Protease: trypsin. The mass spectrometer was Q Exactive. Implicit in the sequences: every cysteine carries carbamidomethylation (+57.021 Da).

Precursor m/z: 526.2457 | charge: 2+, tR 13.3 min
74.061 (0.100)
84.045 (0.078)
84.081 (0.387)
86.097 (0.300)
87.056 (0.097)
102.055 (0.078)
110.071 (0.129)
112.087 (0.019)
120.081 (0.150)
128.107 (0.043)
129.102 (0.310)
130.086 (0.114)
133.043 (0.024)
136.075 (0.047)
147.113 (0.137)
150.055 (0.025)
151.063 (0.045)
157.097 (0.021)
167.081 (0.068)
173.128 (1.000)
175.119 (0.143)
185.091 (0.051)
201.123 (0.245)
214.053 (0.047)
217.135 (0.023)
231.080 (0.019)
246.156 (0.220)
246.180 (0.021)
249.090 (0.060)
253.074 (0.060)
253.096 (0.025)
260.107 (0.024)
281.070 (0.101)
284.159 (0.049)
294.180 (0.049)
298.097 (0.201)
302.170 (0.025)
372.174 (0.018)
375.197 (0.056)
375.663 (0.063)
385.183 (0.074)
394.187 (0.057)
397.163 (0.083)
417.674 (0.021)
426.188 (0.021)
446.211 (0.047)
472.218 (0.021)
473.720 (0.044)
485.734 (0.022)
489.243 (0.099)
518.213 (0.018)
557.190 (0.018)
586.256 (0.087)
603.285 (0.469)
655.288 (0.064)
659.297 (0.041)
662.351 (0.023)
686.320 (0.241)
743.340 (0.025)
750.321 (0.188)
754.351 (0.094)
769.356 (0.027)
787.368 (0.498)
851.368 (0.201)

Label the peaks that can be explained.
[(175.119, "y1 +R"), (246.156, "y2 +A"), (375.197, "y3 +E"), (489.243, "y4 +N"), (603.285, "y5 +N"), (750.321, "y6 +M(ox)"), (375.663, "y6 2+"), (851.368, "y7 +T"), (426.188, "y7 2+"), (201.123, "b2 +SL"), (302.170, "b3 +T"), (472.218, "y4-NH3"), (586.256, "y5-NH3"), (686.320, "y6-CH4SO"), (787.368, "y7-CH4SO"), (394.187, "y7-CH4SO 2+"), (417.674, "y7-NH3 2+"), (473.720, "y8-H2O 2+"), (284.159, "b3-H2O"), (173.128, "a2"), (231.080, "int(TM(ox)-H2O)"), (249.090, "int(TM(ox))"), (74.061, "T immonium"), (84.045, "E-H2O immonium"), (86.097, "L/I immonium"), (87.056, "N immonium"), (102.055, "E immonium"), (112.087, "R-NH3 immonium")]

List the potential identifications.
- SLTM(ox)NNEAR - 0.99

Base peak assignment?
Identity of m/z 173.128: a2 - the first 2 residues (SL), charge 1+, minus CO.

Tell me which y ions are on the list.
y1, y2, y3, y4, y5, y6 and y7.

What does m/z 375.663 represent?
m/z 375.663 is labelled y6 2+, which refers to the last 6 residues (MNNEAR), charge 2+.

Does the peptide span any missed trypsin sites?
There are none.